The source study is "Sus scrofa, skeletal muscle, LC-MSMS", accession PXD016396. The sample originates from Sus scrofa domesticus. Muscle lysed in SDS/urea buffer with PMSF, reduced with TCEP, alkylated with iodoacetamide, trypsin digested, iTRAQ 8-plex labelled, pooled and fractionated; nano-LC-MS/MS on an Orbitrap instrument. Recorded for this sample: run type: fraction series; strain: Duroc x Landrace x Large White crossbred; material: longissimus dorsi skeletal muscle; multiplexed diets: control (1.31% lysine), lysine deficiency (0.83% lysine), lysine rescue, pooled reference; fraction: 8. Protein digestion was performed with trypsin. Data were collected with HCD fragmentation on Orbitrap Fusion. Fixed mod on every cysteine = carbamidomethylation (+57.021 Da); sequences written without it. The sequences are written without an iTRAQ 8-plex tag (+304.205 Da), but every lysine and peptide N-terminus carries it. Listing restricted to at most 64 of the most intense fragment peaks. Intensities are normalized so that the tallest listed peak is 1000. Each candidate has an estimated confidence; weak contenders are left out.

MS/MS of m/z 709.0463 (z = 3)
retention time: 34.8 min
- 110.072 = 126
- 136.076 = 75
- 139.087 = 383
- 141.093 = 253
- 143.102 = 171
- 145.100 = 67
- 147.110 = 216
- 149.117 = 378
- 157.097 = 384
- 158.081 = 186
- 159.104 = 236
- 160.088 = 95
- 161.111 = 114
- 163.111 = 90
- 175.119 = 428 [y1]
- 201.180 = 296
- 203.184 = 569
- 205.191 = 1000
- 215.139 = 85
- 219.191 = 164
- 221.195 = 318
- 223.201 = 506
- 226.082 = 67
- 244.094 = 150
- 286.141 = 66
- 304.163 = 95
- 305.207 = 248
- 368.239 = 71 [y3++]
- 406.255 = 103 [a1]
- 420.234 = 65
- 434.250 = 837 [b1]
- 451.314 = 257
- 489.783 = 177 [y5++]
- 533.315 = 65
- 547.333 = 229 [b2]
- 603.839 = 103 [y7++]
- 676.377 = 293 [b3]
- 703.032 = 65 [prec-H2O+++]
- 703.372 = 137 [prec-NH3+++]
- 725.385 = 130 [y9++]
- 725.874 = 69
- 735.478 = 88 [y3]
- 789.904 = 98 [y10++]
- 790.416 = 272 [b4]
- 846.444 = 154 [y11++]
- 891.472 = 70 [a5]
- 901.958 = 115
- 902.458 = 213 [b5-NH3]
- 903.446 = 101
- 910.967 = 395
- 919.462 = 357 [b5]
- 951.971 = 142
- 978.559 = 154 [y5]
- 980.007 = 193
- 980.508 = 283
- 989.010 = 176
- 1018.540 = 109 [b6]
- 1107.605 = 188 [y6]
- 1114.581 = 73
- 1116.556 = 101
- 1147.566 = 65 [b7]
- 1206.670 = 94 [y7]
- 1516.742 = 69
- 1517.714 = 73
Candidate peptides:
1. ELENEVENEQKR (prob. 99%)
Molecular formula: C75[13C]14H149N25[15N]2O32
Share of listed intensity explained: 34%
Bonds covered: 9 of 11
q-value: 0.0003
Precursor neutral mass: 2124.117 Da